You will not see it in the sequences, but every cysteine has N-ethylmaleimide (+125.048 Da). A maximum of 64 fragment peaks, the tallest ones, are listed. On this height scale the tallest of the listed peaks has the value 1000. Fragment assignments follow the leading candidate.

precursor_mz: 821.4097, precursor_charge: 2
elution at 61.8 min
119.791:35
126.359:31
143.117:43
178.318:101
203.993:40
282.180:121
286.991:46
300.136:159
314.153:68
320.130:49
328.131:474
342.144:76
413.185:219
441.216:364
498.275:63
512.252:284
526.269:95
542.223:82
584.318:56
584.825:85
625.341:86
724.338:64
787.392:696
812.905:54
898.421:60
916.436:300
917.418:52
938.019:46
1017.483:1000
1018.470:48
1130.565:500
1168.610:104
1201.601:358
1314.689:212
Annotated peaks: 787.39 y8+, 916.44 y9+ +E, 1017.48 y10+ +T, 1130.57 y11+ +I, 1201.60 y12+ +A, 1314.69 y13+ +L, 328.13 b2+ +VC, 441.22 b3+ +L, 512.25 b4+ +A, 625.34 b5+ +I, 898.42 y9-H2O+, 300.14 a2+, 413.19 int CLA, 526.27 int CLAI, 542.22 int PNAGSD
Best match: VCLAITEPNAGSDVK
Estimated confidence: 90%
PTMs: only the fixed ones
Calculated monoisotopic mass: 1640.8080 Da
Error: -1.9 ppm
Share of listed intensity explained: 81%
Cleavages seen: 6 of 14
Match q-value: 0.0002
Order not fixed by the main ion series: V1-C2, P8-K15

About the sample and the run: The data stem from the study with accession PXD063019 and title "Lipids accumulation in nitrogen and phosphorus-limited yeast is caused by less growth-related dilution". Species listed for the study: Yarrowia lipolytica and Rhodotorula toruloides. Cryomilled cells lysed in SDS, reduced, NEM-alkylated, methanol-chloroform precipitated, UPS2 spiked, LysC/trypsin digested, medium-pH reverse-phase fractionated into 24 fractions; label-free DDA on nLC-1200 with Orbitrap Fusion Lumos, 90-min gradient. Proteolytic enzyme: trypsin. Fragmentation was carried out by HCD.